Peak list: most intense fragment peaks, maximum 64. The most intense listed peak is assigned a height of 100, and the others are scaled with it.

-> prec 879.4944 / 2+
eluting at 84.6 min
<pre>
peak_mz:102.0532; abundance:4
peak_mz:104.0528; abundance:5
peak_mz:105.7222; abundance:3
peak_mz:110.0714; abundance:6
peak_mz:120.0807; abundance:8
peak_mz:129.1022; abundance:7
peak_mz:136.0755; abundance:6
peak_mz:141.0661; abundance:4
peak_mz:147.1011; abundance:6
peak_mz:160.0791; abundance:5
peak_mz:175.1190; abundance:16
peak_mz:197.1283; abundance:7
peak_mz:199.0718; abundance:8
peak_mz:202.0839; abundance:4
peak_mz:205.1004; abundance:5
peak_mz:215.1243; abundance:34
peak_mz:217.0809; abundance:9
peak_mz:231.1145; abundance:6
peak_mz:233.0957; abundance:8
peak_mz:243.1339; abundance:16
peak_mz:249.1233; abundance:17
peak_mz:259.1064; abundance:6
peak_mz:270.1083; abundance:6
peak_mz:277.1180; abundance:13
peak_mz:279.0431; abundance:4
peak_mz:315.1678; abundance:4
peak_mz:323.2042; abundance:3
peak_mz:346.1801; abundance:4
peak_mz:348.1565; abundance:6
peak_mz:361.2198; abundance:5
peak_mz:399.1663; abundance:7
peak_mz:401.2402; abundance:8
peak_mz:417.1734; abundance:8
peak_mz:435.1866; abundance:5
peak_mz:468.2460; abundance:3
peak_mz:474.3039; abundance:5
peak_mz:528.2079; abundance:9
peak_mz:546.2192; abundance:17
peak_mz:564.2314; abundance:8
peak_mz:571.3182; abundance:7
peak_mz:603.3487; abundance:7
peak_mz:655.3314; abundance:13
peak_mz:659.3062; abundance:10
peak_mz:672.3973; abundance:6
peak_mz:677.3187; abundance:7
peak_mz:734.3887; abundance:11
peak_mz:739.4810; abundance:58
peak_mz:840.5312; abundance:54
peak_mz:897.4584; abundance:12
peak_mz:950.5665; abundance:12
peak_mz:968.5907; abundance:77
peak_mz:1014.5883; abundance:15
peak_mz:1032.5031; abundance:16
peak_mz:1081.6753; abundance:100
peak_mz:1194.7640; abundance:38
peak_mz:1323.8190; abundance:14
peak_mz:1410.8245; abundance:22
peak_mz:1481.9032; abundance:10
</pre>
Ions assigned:
m/z 175.1190: y1 +R
m/z 739.4810: y6
m/z 840.5312: y7 +T
m/z 968.5907: y8 +Q
m/z 1081.6753: y9 +L
m/z 1194.7640: y10 +I
m/z 1323.8190: y11 +E
m/z 1410.8245: y12 +S
m/z 277.1180: b2 +EF
m/z 348.1565: b3 +A
m/z 435.1866: b4 +S
m/z 564.2314: b5 +E
m/z 677.3187: b6 +I
m/z 950.5665: y8-18
m/z 259.1064: b2-18
m/z 417.1734: b4-18
m/z 546.2192: b5-18
m/z 659.3062: b6-18
m/z 102.0532: a1
m/z 249.1233: a2
m/z 199.0718: int(SE-18)
m/z 217.0809: int(SE)
m/z 243.1339: int(EI)
m/z 120.0807: imm F
Leading candidate: EFASEILQTPIQLIR (confidence 99%)
Modifications: none | Molecular formula: C80H132N20O24 | Calculated mass: 1756.9723 Da | Bonds covered: 9 of 14 | Precursor neutral mass: 1756.974 Da | Specificity: one end was not made by the enzyme

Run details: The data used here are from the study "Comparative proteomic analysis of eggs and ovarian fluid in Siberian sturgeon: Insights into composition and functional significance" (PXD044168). Source organism: Acipenser baerii. Comparative proteomic study of eggs and ovarian fluid collected from the same five hormonally stimulated Siberian sturgeon females in the spawning season. The aim was to characterise the protein composition of both materials and identify differentially abundant proteins and their functions. Enzyme used for proteolysis: trypsin. Recorded on Orbitrap Exploris 480.